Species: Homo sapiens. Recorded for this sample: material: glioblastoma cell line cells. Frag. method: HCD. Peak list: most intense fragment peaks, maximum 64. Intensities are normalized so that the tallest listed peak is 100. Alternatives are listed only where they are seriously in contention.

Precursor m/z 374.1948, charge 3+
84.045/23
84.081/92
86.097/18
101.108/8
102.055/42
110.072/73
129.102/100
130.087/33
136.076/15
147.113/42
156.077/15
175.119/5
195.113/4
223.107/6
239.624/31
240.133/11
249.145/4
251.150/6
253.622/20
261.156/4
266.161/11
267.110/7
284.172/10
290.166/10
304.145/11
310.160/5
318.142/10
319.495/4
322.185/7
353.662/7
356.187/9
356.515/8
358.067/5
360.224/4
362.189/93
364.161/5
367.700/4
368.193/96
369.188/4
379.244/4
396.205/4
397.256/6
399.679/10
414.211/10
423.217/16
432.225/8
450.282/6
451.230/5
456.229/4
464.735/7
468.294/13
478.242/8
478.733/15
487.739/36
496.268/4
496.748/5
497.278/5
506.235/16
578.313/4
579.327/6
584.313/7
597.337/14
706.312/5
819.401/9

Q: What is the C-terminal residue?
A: Lysine, written K.

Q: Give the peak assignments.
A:
84.045 E-H2O immonium
84.081 K-NH3 immonium
86.097 L/I immonium
101.108 K immonium
102.055 a1
110.072 H immonium
129.102 y1-H2O
130.087 y1-NH3
147.113 y1
240.133 b2-H2O
251.150 internal-LH
253.622 b4-H2O++
266.161 y2-H2O
267.110 internal-EH
284.172 y2
290.166 y5-H2O++
318.142 b5-H2O++
353.662 b6-H2O++
367.700 y6++
368.193 precursor-H2O+++
379.244 y3-H2O
397.256 y3
423.217 y7-H2O++
432.225 y7++
450.282 y4-H2O
451.230 internal-HEAL
468.294 y4
478.733 b8-H2O++
487.739 b8++
496.268 y8++
506.235 b4-H2O
579.327 y5-H2O
597.337 y5
706.312 b6-H2O
819.401 b7-H2O

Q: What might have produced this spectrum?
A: EKEHEALHK
How sure: very likely, 90%
Competing matches: -

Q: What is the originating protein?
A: Phosphatidylinositide phosphatase SAC2 (INPP5F, Q9Y2H2), residues 581 to 589.

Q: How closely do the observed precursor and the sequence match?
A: That is an error of -4.2 ppm, since the calculated m/z is 374.1964.